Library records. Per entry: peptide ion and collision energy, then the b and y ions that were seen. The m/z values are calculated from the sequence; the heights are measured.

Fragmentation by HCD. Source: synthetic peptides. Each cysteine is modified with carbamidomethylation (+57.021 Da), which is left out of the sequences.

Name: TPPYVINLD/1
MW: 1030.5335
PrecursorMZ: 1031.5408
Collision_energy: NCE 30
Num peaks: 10
199.1077 46 b2
247.1288 3 y2
296.1605 34 b3
459.2238 60 b4
558.2922 100 b5
671.3763 48 b6
785.4192 17 b7
833.4404 9 y7
898.5033 15 b8
930.4931 38 y8

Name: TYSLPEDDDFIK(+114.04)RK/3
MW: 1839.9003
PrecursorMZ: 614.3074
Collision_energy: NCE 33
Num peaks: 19
265.1183 13 b2
303.2139 3 y2
352.1503 7 b3
403.2558 1 y5²⁺
460.7693 2 y6²⁺
518.2827 3 y7²⁺
545.3518 6 y3
575.7962 6 y8²⁺
640.3175 6 y9²⁺
658.4359 4 y4
688.8439 100 y10²⁺
745.3859 5 y11²⁺
788.9019 10 y12²⁺
805.5043 7 y5
920.5312 5 y6
1035.5582 4 y7
1150.5851 7 y8
1279.6277 4 y9
1376.6804 6 y10

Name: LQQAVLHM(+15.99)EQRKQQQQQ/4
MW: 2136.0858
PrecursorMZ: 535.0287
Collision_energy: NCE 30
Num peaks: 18
147.0764 79 y1
242.1499 100 b2
275.1350 9 y2
370.2085 9 b3
441.2456 3 b4
495.5723 12 y11³⁺
533.2670 12 y12³⁺
536.2863 15 y8²⁺
566.2898 15 y13³⁺
589.9688 29 y14³⁺
600.8076 3 y9²⁺
632.6550 50 y15³⁺
674.3253 18 y10²⁺
675.3412 21 y16³⁺
742.8548 32 y11²⁺
799.3968 24 y12²⁺
848.9310 18 y13²⁺
884.4496 21 y14²⁺